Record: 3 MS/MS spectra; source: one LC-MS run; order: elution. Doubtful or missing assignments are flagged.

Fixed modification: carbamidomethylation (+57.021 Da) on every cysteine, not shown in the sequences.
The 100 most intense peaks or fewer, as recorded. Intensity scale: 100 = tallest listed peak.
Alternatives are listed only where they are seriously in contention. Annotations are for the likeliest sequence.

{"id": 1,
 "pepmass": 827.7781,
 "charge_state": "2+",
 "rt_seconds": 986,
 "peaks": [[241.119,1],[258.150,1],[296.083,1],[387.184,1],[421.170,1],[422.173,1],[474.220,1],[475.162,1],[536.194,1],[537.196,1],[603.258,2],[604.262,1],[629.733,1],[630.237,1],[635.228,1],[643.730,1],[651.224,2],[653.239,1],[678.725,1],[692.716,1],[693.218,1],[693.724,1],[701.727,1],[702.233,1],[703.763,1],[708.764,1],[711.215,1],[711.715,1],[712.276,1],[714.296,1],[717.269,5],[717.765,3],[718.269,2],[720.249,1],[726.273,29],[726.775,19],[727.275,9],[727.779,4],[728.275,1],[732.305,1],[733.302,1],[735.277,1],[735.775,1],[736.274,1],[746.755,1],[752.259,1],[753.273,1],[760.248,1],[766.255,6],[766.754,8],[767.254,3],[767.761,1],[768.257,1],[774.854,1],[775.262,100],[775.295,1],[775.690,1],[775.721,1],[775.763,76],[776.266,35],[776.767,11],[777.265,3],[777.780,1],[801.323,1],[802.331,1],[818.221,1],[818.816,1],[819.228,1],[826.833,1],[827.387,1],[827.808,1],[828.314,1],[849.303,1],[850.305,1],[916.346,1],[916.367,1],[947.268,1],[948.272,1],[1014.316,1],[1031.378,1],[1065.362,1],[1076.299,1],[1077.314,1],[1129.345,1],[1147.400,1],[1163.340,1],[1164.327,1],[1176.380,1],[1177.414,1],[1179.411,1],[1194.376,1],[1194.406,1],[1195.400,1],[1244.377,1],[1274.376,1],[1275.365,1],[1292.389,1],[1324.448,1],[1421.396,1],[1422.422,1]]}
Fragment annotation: b_5 at 603.258; b_8 at 1014.316; b_3 at 387.184; b_9 at 1129.345; b_5 isotope at 604.262; b_6 at 732.305; b_6 isotope at 733.302; b_4 at 474.220; y_10-H2O at 1163.340; b_7-H3PO4 at 801.323; b_6-H2O at 714.296; b_9-H3PO4 at 1031.378; b_7-H3PO4 isotope at 802.331; b_10 at 1244.377; b_2-NH3 at 241.119; b_8-H3PO4 at 916.346
Top candidate: KEESEES(ph)DDDMGFG
Estimated probability: 55%
Lower-ranked matches: KEES(ph)EESDDDMGFG (prob. 10%); another sequence or form (prob. 35%)
Localization is not certain.

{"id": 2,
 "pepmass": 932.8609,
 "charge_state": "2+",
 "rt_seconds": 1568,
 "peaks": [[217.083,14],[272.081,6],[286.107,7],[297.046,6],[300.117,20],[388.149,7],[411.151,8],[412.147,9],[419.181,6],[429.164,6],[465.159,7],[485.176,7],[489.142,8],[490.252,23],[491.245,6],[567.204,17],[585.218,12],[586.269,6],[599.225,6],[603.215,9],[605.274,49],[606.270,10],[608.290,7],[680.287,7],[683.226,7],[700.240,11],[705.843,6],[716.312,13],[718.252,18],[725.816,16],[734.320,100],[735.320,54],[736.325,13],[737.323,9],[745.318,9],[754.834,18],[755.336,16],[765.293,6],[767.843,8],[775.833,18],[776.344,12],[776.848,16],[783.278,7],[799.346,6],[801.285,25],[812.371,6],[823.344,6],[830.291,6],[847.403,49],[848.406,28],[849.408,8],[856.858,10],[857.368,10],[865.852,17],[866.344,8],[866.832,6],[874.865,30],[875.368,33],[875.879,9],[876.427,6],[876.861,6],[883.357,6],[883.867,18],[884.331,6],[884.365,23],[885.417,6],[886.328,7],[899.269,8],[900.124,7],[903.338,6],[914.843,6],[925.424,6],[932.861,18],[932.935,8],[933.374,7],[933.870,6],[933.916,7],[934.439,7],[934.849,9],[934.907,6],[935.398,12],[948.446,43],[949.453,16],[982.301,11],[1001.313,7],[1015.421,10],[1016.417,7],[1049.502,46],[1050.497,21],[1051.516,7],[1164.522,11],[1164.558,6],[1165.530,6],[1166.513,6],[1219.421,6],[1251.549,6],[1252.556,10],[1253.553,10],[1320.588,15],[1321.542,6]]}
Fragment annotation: y_6 at 734.320; y_6 isotope at 735.320; y_7 at 847.403; y_5 at 605.274; y_9 at 1049.502; y_8 at 948.446; y_7 isotope at 848.406; prec-H3PO4++ isotope at 884.365; y_4 at 490.252; y_9 isotope at 1050.497; b_3-H3PO4 at 300.117; y_14-H3PO4++ at 775.833; b_7-H3PO4 at 718.252; prec++ at 932.861; prec-H3PO4++ at 883.867; y_8 isotope at 949.453; y_13-NH3++ at 725.816; y_12-H2O at 1320.588; b_2 at 217.083; y_6-H2O at 716.312; y_6 2nd isotope at 736.325; y_10 at 1164.522; b_6-H3PO4 at 603.215; y_6 3rd isotope at 737.323; y_7 2nd isotope at 849.408; b_8-H2O at 899.269; int(EDED) at 489.142; b_9-NH3 at 1001.313; b_4-H3PO4 at 429.164; y_11 at 1251.549; y_10 isotope at 1165.530; y_12-NH3 at 1321.542
Top candidate: EST(ph)ESSN(deam)TTIEDEDVK
Estimated probability: 90%

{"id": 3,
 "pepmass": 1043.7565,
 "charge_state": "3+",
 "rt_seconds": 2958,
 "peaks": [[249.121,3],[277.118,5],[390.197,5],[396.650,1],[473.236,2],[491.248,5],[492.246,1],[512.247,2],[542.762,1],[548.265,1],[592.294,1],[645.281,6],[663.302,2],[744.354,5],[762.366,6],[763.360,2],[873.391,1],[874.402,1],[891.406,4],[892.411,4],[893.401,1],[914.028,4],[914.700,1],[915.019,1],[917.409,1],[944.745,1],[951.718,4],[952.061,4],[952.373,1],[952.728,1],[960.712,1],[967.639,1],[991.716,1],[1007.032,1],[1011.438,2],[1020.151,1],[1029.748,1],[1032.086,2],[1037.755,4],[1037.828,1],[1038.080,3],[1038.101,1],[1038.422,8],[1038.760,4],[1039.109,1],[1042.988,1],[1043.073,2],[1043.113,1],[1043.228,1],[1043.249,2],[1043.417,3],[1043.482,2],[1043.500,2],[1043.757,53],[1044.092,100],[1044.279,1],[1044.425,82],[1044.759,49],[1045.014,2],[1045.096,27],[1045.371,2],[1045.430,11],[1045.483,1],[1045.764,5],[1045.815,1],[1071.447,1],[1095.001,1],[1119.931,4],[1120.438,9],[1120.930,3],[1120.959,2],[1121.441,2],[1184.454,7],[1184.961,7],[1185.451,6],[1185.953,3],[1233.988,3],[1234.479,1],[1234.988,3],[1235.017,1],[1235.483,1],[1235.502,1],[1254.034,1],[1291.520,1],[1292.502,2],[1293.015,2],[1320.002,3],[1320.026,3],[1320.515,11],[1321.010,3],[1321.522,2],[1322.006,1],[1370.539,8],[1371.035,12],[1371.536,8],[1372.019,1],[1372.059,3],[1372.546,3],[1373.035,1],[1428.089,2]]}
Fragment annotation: prec+++ isotope at 1044.092; prec+++ 2nd isotope at 1044.425; prec+++ at 1043.757; prec+++ 3rd isotope at 1044.759; y_23++ isotope at 1371.035; b_19++ at 1120.438; y_23++ at 1370.539; y_23++ 2nd isotope at 1371.536; prec-H2O+++ 2nd isotope at 1038.422; y_19++ at 1184.454; y_19++ isotope at 1184.961; b_7 at 762.366; b_6-H2O at 645.281; b_2 at 277.118; b_7-H2O at 744.354; b_4 at 491.248; b_3 at 390.197; y_24+++ isotope at 952.061; prec-H2O+++ 3rd isotope at 1038.760; b_8 at 891.406; prec-H2O+++ at 1037.755; y_18++ at 1119.931; b_8 isotope at 892.411; y_24+++ at 951.718; y_23+++ at 914.028; b_19++ isotope at 1120.930; y_20++ at 1233.988; y_20++ 2nd isotope at 1234.988; prec-H2O+++ isotope at 1038.080; y_22++ at 1320.026; a_2 at 249.121; b_4-H2O at 473.236; b_19++ 2nd isotope at 1121.441; b_6 at 663.302; b_8-H2O at 873.391; y_20++ isotope at 1234.479; b_5 at 548.265; b_8-H2O isotope at 874.402; y_21++ at 1291.520; y_20++ 3rd isotope at 1235.483; b_19-H3PO4++ at 1071.447
Top candidate: EFITGDVEPTDAESEWHS(ph)ENEEEEKL
Estimated probability: 70%
Lower-ranked matches: EFITGDVEPTDAES(ph)EWHSENEEEEKL (prob. 15%); another sequence or form (prob. 15%)
Localization is not certain.

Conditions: organism=Homo sapiens. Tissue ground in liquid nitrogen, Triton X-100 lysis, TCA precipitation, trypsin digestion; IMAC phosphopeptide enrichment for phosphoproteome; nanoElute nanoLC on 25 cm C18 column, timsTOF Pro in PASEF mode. Digestion of the proteins employed trypsin.